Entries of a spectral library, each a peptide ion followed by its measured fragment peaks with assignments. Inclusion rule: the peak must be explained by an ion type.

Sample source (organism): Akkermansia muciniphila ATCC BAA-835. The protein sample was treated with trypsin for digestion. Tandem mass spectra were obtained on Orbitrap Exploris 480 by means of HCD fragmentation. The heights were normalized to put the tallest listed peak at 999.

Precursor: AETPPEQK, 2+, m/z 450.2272
102.055/139 = immonium E
129.102/503 = y1-H2O
130.086/142 = y1-NH3
147.113/204 = y1
173.092/419 = a2
201.087/598 = b2
275.172/78 = y2
299.664/302 = y5++
302.132/70 = b3
341.183/219 = y6-H2O++
452.216/56 = int. PPEQ
501.266/482 = y4
580.309/71 = y5-H2O
598.320/999 = y5
681.359/111 = y6-H2O
699.370/809 = y6
How sure: high

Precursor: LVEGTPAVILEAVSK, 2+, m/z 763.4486
102.055/52 = immonium E
129.102/219 = y1-H2O
169.098/68 = int. PA
185.165/639 = a2
213.160/386 = b2
229.118/52 = int. VE
234.144/61 = y2
268.165/53 = int. PAV
270.109/84 = int. EGT-H2O
288.119/105 = int. EGT
342.205/69 = b3
381.253/57 = int. PAVI
399.224/40 = b4
404.252/65 = y4
482.262/69 = b5-H2O
500.271/76 = b5
513.813/193 = y10++
533.295/88 = y5
628.364/53 = y6-H2O
646.379/154 = y6
648.358/46 = y13-H2O++
650.347/38 = b7-H2O
754.442/50 = precursor-H2O++
759.462/192 = y7
858.535/127 = y8
1026.620/999 = y10
1127.670/68 = y11
1184.691/244 = y12
1295.723/88 = y13-H2O
1313.730/346 = y13
How sure: high

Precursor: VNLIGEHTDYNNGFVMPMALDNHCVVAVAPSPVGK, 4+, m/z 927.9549
104.053/44 = immonium M
120.081/289 = immonium F
129.102/82 = y1-H2O
204.135/78 = y2
214.119/271 = b2
229.099/44 = int. MP
300.138/56 = int. PMA
327.203/185 = b3
400.256/254 = y4
487.292/41 = y5
528.248/48 = int. PMALD
584.340/452 = y6
635.660/47 = y19+++
655.378/349 = y7
685.823/61 = b12++
705.324/44 = b13-H2O++
705.819/148 = b13-NH3++
714.331/305 = b13++
754.448/88 = y8
779.356/136 = b14-NH3++
787.863/79 = b14++
803.436/55 = y16++
825.484/155 = y9
837.407/47 = b15++
838.944/103 = y17++
904.475/64 = y18++
924.537/112 = y10
944.482/104 = y19-NH3++
952.991/999 = y19++
979.492/60 = b9
1009.495/43 = y20-H2O++
1018.513/399 = y20++
1068.050/286 = y21++
1126.624/121 = y12
1141.584/44 = y22++
1142.558/102 = b10
1256.587/74 = b11
1427.659/127 = b13
1492.768/44 = y15
1574.730/65 = b14
How sure: high

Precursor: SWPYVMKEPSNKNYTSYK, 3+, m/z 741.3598
129.102/179 = y1-H2O
130.086/36 = y1-NH3
136.076/60 = immonium Y
147.112/79 = y1
159.091/32 = immonium W
233.128/370 = int. PY-CO
246.124/879 = a2
260.142/63 = int. MK
261.123/377 = int. PY
274.118/513 = b2
310.176/64 = y2
360.191/310 = int. PYV
371.173/36 = b3
389.184/44 = int. MKE
397.208/73 = y3
488.255/65 = int. VMKE
491.231/83 = int. PYVM
498.255/53 = y4
601.295/198 = y10++
617.965/38 = y15+++
619.326/77 = int. PYVMK
650.321/869 = y16+++
656.808/49 = y11-H2O++
661.319/58 = y5
665.815/35 = y11++
729.865/123 = y12++
730.361/211 = y12++ isotope
748.369/180 = int. PYVMKE
775.362/118 = y6
795.384/325 = y13++
836.408/52 = y14-NH3++
844.919/506 = y14++
903.455/50 = y7
917.942/37 = y15-NH3++
926.452/325 = y15++
965.970/65 = y16-H2O++
966.468/86 = y16-NH3++
974.977/999 = y16++
1017.497/34 = y8
1184.566/40 = y10-NH3
1201.585/462 = y10
1312.624/38 = y11-H2O
1330.630/145 = y11
1458.709/63 = y12
How sure: high